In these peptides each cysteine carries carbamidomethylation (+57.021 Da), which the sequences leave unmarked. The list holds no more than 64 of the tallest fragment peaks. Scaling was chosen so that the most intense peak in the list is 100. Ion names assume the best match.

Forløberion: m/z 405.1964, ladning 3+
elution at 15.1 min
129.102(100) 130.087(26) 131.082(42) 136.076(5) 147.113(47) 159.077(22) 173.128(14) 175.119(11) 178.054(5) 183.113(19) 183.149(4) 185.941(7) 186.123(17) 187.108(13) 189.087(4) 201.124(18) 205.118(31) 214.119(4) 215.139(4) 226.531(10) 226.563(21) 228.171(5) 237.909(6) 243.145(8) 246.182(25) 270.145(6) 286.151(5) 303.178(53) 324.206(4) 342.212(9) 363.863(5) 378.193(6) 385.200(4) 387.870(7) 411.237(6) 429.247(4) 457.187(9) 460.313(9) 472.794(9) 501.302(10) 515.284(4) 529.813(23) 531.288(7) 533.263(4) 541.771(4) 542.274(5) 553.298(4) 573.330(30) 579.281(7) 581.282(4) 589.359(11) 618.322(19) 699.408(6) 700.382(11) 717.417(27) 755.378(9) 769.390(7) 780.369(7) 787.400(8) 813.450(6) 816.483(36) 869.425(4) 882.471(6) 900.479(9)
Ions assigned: 175.119 = y1 | 303.178 = y2 | 531.288 = y4 | 618.322 = y5 | 755.378 = y6 | 378.193 = y6 2+ | 869.425 = y7 | 541.771 = y10 2+ | 286.151 = y2-NH3 | 533.263 = y10-NH3 2+ | 542.274 = y10 2+ iso1
Peptide call: MGGVNHSLDQR, 0.90
Modified residues: none | Formula: C48H80N18O17S | Calculated mass: 1212.5670 Da | Precursor error: +0.3 ppm | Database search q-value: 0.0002 | Neutral mass: 1212.567 Da | Stretches of unproven order: G2-V4, L8-D9

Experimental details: Source species: Fomitopsis pinicola. The digest was prepared with trypsin. Data were collected on Orbitrap Exploris 480.